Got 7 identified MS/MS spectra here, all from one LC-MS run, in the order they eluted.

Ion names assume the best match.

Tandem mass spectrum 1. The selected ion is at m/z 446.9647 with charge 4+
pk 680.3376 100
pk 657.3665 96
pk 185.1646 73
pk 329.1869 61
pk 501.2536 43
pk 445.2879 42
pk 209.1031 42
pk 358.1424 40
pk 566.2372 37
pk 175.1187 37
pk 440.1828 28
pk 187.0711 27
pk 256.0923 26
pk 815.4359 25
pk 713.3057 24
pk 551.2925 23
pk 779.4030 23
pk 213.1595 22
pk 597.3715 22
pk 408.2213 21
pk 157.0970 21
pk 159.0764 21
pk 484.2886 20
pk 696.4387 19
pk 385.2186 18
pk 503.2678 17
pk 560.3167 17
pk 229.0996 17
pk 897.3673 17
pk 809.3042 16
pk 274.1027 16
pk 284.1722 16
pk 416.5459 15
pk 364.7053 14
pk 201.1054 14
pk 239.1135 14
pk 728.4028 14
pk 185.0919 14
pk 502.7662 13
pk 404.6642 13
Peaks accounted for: y1 +R 175.12; y4 +KAA 445.29; y5 +D 560.32; y6 +P 657.37; y6++ 329.19; y7 +A 728.40; y7++ 364.71; y8 +S 815.44; y8++ 408.22; y10++ +GE 501.25; b2 +AH 209.10; b5 +PME 566.24; b6 +F 713.31; internal-SA 159.08; internal-GE 187.07; internal-PM-CO 201.11; internal-PM 229.10; internal-GES-H2O 256.09; internal-GES 274.10; internal-PME 358.14
Proposed sequence: AHPMEFAGESAPDKAAR, 0.99
Monoisotopic mass: 1783.8312 Da; Precursor mass error: -0.8 ppm; Intensity explained: 56%; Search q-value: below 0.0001

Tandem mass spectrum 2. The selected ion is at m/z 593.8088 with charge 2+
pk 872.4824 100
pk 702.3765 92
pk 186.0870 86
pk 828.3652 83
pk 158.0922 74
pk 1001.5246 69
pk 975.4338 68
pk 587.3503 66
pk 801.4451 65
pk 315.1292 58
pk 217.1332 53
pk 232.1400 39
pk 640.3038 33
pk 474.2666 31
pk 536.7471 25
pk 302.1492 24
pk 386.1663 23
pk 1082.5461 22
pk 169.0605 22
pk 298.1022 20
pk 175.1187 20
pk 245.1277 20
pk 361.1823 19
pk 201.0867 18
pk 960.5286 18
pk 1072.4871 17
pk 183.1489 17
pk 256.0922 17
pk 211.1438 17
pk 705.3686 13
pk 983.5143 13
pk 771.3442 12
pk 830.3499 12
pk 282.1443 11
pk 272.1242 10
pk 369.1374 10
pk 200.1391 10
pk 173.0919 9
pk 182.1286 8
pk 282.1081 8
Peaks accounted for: y1 +R 175.12; y2 +G 232.14; y3 +E 361.18; y4 +L 474.27; y5 +I 587.35; y6 +D 702.38; y7 +V 801.45; y8 +A 872.48; y9 +E 1001.52; b2 +NA 186.09; b3 +E 315.13; b4 +A 386.17; y9-H2O 983.51; b2-NH3 169.06; b3-NH3 298.10; b4-NH3 369.14; a2 158.09; internal-AE-CO 173.09; internal-AE 201.09; internal-AEA 272.12
Proposed sequence: NAEAVDILEGR, 0.99
Monoisotopic mass: 1185.5990 Da; Precursor mass error: +3.4 ppm; Intensity explained: 63%; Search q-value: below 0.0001
Likely interfering peptide: IPFGMGTYGSR (2+, m/z 593.29): b2 211.14; y6 640.30; y7 771.34; y8 828.37; y9 975.43; y10 1072.49

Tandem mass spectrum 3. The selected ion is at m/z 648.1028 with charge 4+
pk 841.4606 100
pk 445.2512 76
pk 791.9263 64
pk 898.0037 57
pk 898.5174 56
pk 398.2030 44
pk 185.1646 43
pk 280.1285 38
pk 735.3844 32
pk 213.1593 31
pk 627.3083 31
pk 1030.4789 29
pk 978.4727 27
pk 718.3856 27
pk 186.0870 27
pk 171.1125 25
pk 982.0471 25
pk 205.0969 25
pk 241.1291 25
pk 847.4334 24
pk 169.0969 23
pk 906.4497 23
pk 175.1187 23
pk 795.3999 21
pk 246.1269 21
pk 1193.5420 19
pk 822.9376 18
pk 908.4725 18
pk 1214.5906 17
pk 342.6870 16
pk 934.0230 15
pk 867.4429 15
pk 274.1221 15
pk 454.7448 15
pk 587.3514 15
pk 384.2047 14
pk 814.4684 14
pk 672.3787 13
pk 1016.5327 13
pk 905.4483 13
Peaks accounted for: y1 +R 175.12; y5 445.25; y7 +NI 672.38; y12 1214.59; y14++ +VR 735.38; y15++ +L 791.93; y16++ +V 841.46; y17++ +I 898.00; y19++ +PA 982.05; b6 627.31; b8 +PA 795.40; b8++ 398.20; b9++ +I 454.74; b19++ 1016.53; internal-PA 169.10; internal-IG 171.11; internal-IV-CO 185.16; internal-IV 213.16
Proposed sequence: PSDKAQPAIVLVRPQMGENIGAAAR, 0.90
Monoisotopic mass: 2588.3857 Da; Precursor mass error: -1.4 ppm; Intensity explained: 57%; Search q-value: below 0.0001

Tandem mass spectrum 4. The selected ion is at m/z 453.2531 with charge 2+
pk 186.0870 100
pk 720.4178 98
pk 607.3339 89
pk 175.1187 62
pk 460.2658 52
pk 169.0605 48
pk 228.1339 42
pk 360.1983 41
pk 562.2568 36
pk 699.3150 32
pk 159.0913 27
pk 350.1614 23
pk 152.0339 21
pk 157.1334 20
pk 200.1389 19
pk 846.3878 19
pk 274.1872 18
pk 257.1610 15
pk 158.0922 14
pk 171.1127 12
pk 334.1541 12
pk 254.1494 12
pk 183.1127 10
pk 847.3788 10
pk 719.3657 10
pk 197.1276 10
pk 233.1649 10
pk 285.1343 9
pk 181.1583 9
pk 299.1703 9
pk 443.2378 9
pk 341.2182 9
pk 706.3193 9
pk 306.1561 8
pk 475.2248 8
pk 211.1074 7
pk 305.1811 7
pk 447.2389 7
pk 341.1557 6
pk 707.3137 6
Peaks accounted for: y1 +R 175.12; y2 +V 274.19; y3 +W 460.27; y4 +F 607.33; y5 +L 720.42; b2 +GQ 186.09; b3 +L 299.17; y2-NH3 257.16; y3-NH3 443.24; b2-NH3 169.06; a2 158.09; internal-FW 334.15; internal-LFW 447.24; immonium W 159.09
Proposed sequence: GQLFWVR, 0.99
Monoisotopic mass: 904.4919 Da; Precursor mass error: -0.3 ppm; Intensity explained: 58%; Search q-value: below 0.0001
Likely interfering peptide: GILNLFHSDGQR (3+, m/z 452.90): b2 171.11; y3 360.20; y4 475.22; y5 562.26; y6 699.32; y7 846.39

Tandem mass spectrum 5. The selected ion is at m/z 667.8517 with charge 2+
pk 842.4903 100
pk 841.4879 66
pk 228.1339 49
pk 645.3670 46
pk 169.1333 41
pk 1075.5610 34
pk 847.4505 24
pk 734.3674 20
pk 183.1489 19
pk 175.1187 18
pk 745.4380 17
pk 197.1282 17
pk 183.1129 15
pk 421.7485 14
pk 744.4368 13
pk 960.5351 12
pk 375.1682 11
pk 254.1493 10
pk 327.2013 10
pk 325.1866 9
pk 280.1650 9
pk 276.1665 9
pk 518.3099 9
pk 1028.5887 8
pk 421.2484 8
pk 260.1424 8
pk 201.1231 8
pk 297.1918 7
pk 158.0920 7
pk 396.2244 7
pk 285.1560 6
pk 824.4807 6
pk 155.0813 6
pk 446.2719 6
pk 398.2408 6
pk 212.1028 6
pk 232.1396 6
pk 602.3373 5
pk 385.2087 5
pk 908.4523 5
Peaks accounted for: y1 +R 175.12; y2 +T 276.17; y6 734.37; y7 +L 847.45; y8 +I 960.54; y9 +D 1075.56; y10++ +K 602.34; b2 +MK 260.14; b3 +D 375.17; y1-NH3 158.09
Proposed sequence: MKDILSELETR, 0.99
Monoisotopic mass: 1333.6912 Da; Precursor mass error: -1.7 ppm; Intensity explained: 22%; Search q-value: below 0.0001

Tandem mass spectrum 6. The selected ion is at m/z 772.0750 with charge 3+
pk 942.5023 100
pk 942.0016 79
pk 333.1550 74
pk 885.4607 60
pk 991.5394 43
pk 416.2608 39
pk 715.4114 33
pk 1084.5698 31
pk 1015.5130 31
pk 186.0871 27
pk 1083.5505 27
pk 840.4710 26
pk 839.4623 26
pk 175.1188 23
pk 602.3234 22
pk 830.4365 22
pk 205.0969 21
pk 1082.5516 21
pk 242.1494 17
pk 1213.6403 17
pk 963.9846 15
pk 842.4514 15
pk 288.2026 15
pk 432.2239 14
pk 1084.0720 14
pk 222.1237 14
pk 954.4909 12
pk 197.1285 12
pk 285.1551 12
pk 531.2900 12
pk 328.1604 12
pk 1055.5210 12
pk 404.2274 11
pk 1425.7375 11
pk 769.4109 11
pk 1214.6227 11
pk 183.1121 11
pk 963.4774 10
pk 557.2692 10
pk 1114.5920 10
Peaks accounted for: y1 +R 175.12; y2 +L 288.20; y3 +Q 416.26; y4 +D 531.29; y5 +A 602.32; y6 +L 715.41; y7 +D 830.44; y9 +GQ 1015.51; y10 +V 1114.59; y11 +V 1213.64; y13 +PD 1425.74; y16++ +STR 885.46; y17++ +L 942.00; y18++ +V 991.54; y20++ +GQ 1084.07; b2 +FG 205.10; b3 +Q 333.16; b4 +V 432.22; b10-H2O 1083.55; a4 404.23; internal-GQ 186.09; internal-QL 242.15; internal-GQV 285.16; y17++ isotope 942.50; y20++ isotope 1084.57
Proposed sequence: FGQVLSTRPDVVGQDLADQLR, 0.99
Monoisotopic mass: 2313.2077 Da; Precursor mass error: -2.0 ppm; Intensity explained: 78%; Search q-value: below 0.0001

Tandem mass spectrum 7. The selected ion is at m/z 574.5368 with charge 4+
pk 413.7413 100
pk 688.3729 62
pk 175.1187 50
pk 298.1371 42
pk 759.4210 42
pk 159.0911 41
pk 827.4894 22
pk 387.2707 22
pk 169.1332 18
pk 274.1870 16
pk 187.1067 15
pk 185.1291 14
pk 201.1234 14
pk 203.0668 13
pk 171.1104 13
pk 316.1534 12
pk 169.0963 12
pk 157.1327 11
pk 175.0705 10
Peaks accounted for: y1 +R 175.12; y2 +V 274.19; y3 +L 387.27; y5 +DW 688.37; y6 +A 759.42; b2 +DS 203.07; b3 +L 316.15; b3-H2O 298.14; a2 175.07; internal-LA-CO 157.13; internal-LA 185.13; internal-SL 201.12; immonium W 159.09
Proposed sequence: DSLAAAAGSGFSTATDLADWLVR, 0.90
Monoisotopic mass: 2294.1179 Da; Precursor mass error: +0.1 ppm; Intensity explained: 66%; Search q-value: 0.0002

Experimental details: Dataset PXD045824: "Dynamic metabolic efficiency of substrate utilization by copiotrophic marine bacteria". Species listed for the study: Alteromonas macleodii and Ruegeria pomeroyi DSS-3. Two copiotrophic marine bacteria, Ruegeria pomeroyi DSS-3 and Alteromonas macleodii MIT1002, were grown in batch culture on glucose, acetate, or both at equal carbon equivalents. Growth, uptake, respiration and gene and protein expression were followed through the growth cycle to understand determinants of bacterial growth and carbon use efficiency. Proteomes of biological triplicates were measured by label-free LC-MS/MS. The sample: strain: DSS-3; material: cells; medium: acetate. Enzyme used for proteolysis: trypsin. The data come from Orbitrap Fusion.